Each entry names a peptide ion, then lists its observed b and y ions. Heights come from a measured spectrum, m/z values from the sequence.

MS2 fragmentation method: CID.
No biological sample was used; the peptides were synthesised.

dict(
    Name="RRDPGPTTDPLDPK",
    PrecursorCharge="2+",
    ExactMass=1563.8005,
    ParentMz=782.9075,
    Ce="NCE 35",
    peaks=[
    (244.166,1,"y2"),
    (428.236,4,"b3"),
    (498.746,9,"b9(2+)"),
    (569.329,17,"y5"),
    (661.328,100,"b12(2+)"),
    (996.486,15,"b9"),
    (1137.579,6,"y11")
]
)

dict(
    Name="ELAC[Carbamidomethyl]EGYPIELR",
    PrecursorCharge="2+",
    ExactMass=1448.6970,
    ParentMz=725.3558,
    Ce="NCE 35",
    peaks=[
    (243.134,1,"b2"),
    (288.203,5,"y2"),
    (314.171,1,"b3"),
    (417.246,9,"y3"),
    (474.202,2,"b4"),
    (530.330,1,"y4"),
    (568.774,10,"y9(2+)"),
    (603.244,5,"b5"),
    (604.292,10,"y10(2+)"),
    (627.382,100,"y5"),
    (660.266,3,"b6"),
    (790.446,13,"y6"),
    (823.329,21,"b7"),
    (847.467,35,"y7"),
    (976.510,17,"y8"),
    (1033.466,3,"b9"),
    (1136.541,8,"y9"),
    (1162.509,2,"b10"),
    (1207.578,5,"y10"),
    (1275.593,2,"b11")
]
)

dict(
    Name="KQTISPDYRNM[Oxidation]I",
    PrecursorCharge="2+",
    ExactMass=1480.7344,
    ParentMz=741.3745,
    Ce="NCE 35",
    peaks=[
    (257.161,6,"b2"),
    (358.208,4,"b3"),
    (393.180,4,"y3"),
    (462.716,6,"y7(2+)"),
    (471.293,14,"b4"),
    (506.232,8,"y8(2+)"),
    (549.281,6,"y4"),
    (558.325,14,"b5"),
    (602.309,4,"b10(2+)"),
    (613.298,2,"y10(2+)"),
    (675.827,10,"b11(2+)"),
    (677.327,24,"y11(2+)"),
    (712.345,100,"y5"),
    (770.404,71,"b7"),
    (827.372,4,"y6"),
    (924.424,59,"y7"),
    (1011.456,65,"y8"),
    (1089.569,2,"b9"),
    (1124.541,22,"y9"),
    (1225.588,35,"y10"),
    (1353.647,12,"y11")
]
)

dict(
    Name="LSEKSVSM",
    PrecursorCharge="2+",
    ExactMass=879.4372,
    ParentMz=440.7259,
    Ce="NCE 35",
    peaks=[
    (150.058,55,"y1"),
    (201.123,31,"b2"),
    (237.090,38,"y2"),
    (276.147,2,"y5(2+)"),
    (330.166,2,"b3"),
    (336.159,2,"y3"),
    (340.668,2,"y6(2+)"),
    (366.200,33,"b7(2+)"),
    (384.184,11,"y7(2+)"),
    (423.191,18,"y4"),
    (458.261,3,"b4"),
    (545.293,3,"b5"),
    (551.286,18,"y5"),
    (644.361,40,"b6"),
    (680.328,84,"y6"),
    (731.393,100,"b7"),
    (767.360,35,"y7")
]
)

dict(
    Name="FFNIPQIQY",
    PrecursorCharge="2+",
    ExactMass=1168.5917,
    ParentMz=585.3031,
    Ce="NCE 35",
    peaks=[
    (182.081,3,"y1"),
    (310.140,7,"y2"),
    (409.187,8,"b3"),
    (423.224,2,"y3"),
    (522.271,72,"b4"),
    (648.335,100,"y5"),
    (747.382,2,"b6"),
    (860.466,13,"b7"),
    (988.525,7,"b8")
]
)

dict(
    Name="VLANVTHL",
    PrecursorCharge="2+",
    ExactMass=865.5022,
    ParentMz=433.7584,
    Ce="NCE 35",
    peaks=[
    (132.102,1,"y1"),
    (213.160,34,"b2"),
    (269.161,3,"y2"),
    (284.197,8,"b3"),
    (327.682,2,"y6(2+)"),
    (368.211,13,"b7(2+)"),
    (370.208,15,"y3"),
    (384.224,5,"y7(2+)"),
    (398.240,3,"b4"),
    (469.277,5,"y4"),
    (497.308,5,"b5"),
    (583.320,14,"y5"),
    (598.356,1,"b6"),
    (654.357,100,"y6"),
    (735.415,3,"b7"),
    (767.441,5,"y7")
]
)

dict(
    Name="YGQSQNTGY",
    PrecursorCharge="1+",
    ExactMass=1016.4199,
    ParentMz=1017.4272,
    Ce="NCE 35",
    peaks=[
    (340.150,1,"y3"),
    (349.151,14,"b3"),
    (436.183,24,"b4"),
    (454.193,9,"y4"),
    (564.241,89,"b5"),
    (582.252,26,"y5"),
    (669.284,43,"y6"),
    (678.284,54,"b6"),
    (779.332,100,"b7"),
    (797.342,23,"y7"),
    (836.353,50,"b8"),
    (854.364,16,"y8")
]
)

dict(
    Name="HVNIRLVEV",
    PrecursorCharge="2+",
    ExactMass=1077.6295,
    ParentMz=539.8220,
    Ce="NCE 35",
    peaks=[
    (237.135,37,"b2"),
    (247.129,2,"y2"),
    (310.685,3,"b5(2+)"),
    (351.178,2,"b3"),
    (367.227,9,"b6(2+)"),
    (416.761,35,"b7(2+)"),
    (459.281,2,"y4"),
    (464.262,3,"b4"),
    (471.293,3,"y8(2+)"),
    (481.283,81,"b8(2+)"),
    (615.382,6,"y5"),
    (620.363,3,"b5"),
    (728.466,7,"y6"),
    (733.447,4,"b6"),
    (832.515,14,"b7"),
    (842.509,100,"y7"),
    (941.578,25,"y8"),
    (961.558,3,"b8")
]
)

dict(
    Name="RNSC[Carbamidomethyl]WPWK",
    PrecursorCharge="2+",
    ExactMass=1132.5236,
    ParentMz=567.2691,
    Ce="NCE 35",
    peaks=[
    (271.151,3,"b2"),
    (308.666,1,"y4(2+)"),
    (333.192,11,"y2"),
    (352.650,4,"b5(2+)"),
    (358.183,4,"b3"),
    (401.177,14,"b6(2+)"),
    (430.245,46,"y3"),
    (489.219,4,"y7(2+)"),
    (494.216,14,"b7(2+)"),
    (518.214,23,"b4"),
    (616.324,8,"y4"),
    (704.293,100,"b5"),
    (776.355,7,"y5"),
    (801.346,7,"b6"),
    (863.387,4,"y6"),
    (977.430,5,"y7"),
    (987.425,50,"b7")
]
)

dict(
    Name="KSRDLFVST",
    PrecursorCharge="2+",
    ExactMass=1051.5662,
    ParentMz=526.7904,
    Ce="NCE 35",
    peaks=[
    (207.098,12,"y2"),
    (216.134,1,"b2"),
    (244.135,1,"b4(2+)"),
    (300.677,2,"b5(2+)"),
    (306.166,2,"y3"),
    (372.235,3,"b3"),
    (374.211,6,"b6(2+)"),
    (419.227,3,"y7(2+)"),
    (423.745,100,"b7(2+)"),
    (453.234,15,"y4"),
    (462.743,5,"y8(2+)"),
    (467.261,47,"b8(2+)"),
    (487.262,34,"b4"),
    (566.318,4,"y5"),
    (600.346,7,"b5"),
    (681.345,1,"y6"),
    (747.415,15,"b6"),
    (837.446,2,"y7"),
    (846.483,37,"b7"),
    (924.479,11,"y8"),
    (933.515,2,"b8")
]
)

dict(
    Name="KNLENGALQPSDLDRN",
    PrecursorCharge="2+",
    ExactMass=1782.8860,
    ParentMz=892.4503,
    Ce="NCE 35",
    peaks=[
    (472.725,2,"y8(2+)"),
    (484.762,4,"b9(2+)"),
    (517.273,6,"y4"),
    (593.297,4,"y11(2+)"),
    (599.315,6,"b5"),
    (632.300,4,"y5"),
    (634.318,2,"b12(2+)"),
    (650.318,4,"y12(2+)"),
    (656.336,48,"b6"),
    (690.859,4,"b13(2+)"),
    (714.839,100,"y13(2+)"),
    (727.373,8,"b7"),
    (748.373,2,"b14(2+)"),
    (816.385,36,"y7"),
    (826.424,22,"b15(2+)"),
    (828.403,8,"y15(2+)"),
    (840.457,12,"b8"),
    (944.443,4,"y8"),
    (968.516,14,"b9"),
    (1057.527,10,"y9"),
    (1065.569,2,"b10"),
    (1128.564,4,"y10"),
    (1152.601,2,"b11"),
    (1185.586,4,"y11"),
    (1267.628,6,"b12"),
    (1299.629,6,"y12"),
    (1495.739,4,"b14"),
    (1541.755,6,"y14")
]
)

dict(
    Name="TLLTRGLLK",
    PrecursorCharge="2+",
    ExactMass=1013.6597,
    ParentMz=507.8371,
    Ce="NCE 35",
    peaks=[
    (147.113,5,"y1"),
    (215.139,25,"b2"),
    (260.197,12,"y2"),
    (328.223,3,"b3"),
    (344.229,1,"y6(2+)"),
    (378.242,2,"b7(2+)"),
    (400.771,60,"y7(2+)"),
    (429.271,1,"b4"),
    (430.302,8,"y4"),
    (434.784,2,"b8(2+)"),
    (457.313,16,"y8(2+)"),
    (585.372,7,"b5"),
    (586.404,9,"y5"),
    (642.393,4,"b6"),
    (687.451,44,"y6"),
    (755.477,47,"b7"),
    (800.535,100,"y7"),
    (868.561,95,"b8"),
    (913.619,1,"y8")
]
)

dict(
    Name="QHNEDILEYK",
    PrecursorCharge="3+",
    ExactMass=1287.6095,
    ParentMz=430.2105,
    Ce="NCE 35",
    peaks=[
    (147.113,3,"y1"),
    (255.109,3,"b4(2+)"),
    (276.655,32,"y4(2+)"),
    (310.176,20,"y2"),
    (312.622,24,"b5(2+)"),
    (333.197,11,"y5(2+)"),
    (369.164,29,"b6(2+)"),
    (380.168,2,"b3"),
    (390.711,2,"y6(2+)"),
    (439.219,24,"y3"),
    (490.228,12,"b8(2+)"),
    (509.210,3,"b4"),
    (512.253,1,"y8(2+)"),
    (552.303,100,"y4"),
    (624.237,36,"b5"),
    (665.387,11,"y5"),
    (737.321,20,"b6"),
    (780.414,3,"y6")
]
)